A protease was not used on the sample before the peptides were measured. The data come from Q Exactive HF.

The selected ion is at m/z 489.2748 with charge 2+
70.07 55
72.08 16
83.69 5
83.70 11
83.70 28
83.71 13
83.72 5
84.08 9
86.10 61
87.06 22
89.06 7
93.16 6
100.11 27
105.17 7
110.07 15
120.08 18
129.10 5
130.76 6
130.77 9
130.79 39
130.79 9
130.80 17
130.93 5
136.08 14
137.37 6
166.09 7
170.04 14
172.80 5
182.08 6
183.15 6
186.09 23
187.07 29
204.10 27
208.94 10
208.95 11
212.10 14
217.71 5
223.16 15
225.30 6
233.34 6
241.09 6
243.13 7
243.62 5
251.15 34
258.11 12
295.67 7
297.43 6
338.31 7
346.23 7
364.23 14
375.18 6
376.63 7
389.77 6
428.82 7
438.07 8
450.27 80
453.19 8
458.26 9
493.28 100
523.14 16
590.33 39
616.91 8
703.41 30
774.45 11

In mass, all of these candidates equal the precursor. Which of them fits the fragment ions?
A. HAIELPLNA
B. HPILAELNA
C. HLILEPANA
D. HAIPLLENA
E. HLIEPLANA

E.

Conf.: 99%
Annotated peaks: 493.28: b4 | 86.10: imm(L/I) | 70.07: imm(P) | 590.33: b5 | 251.15: b2 | 703.41: b6 | 187.07: y2-NH3 | 204.10: y2 | 186.09: y2-H2O | 87.06: imm(N) | 110.07: imm(H) | 223.16: a2 | 364.23: b3 | 258.11: y3-NH3 | 774.45: b7 | 295.67: b5²⁺ | 243.13: int. IE | 346.23: b3-H2O